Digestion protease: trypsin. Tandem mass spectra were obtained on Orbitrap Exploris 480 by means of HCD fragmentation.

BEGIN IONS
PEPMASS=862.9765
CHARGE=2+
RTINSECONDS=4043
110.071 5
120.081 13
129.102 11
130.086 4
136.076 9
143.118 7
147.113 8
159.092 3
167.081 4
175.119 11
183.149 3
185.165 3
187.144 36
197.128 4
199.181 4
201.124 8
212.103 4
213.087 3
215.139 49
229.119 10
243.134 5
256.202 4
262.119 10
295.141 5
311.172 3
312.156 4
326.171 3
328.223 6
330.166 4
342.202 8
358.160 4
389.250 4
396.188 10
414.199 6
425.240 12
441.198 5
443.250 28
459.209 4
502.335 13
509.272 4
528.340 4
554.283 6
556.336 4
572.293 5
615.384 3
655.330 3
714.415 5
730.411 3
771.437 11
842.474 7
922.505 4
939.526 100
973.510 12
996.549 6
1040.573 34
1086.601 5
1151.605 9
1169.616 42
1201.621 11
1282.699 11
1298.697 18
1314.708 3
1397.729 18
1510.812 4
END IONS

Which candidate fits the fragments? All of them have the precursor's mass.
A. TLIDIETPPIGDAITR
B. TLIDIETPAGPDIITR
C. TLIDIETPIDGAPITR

Option B.

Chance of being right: 0.99
Annotated peaks: 939.526 [y9+] | 215.139 [b2+] | 1169.616 [y11+] | 187.144 [a2+] | 1040.573 [y10+] | 443.250 [b4+] | 1397.729 [y13+] | 502.335 [y4+] | 425.240 [b4-H2O+] | 175.119 [y1+] | 771.437 [y7+] | 1282.699 [y12+] | 229.119 [internal ID] | 1151.605 [y11-H2O+] | 342.202 [internal LID] | 201.124 [internal ID-CO] | 842.474 [y8+] | 328.223 [b3+] | 714.415 [y6+] | 243.134 [internal IE] | 528.340 [a5+] | 556.336 [b5+] | 1510.812 [y14+] | 389.250 [y3+] | 197.128 [b2-H2O+] | 358.160 [internal DIE] | 459.209 [internal DIET] | 922.505 [y9-NH3+] | 213.087 [internal PD] | 326.171 [internal PDI]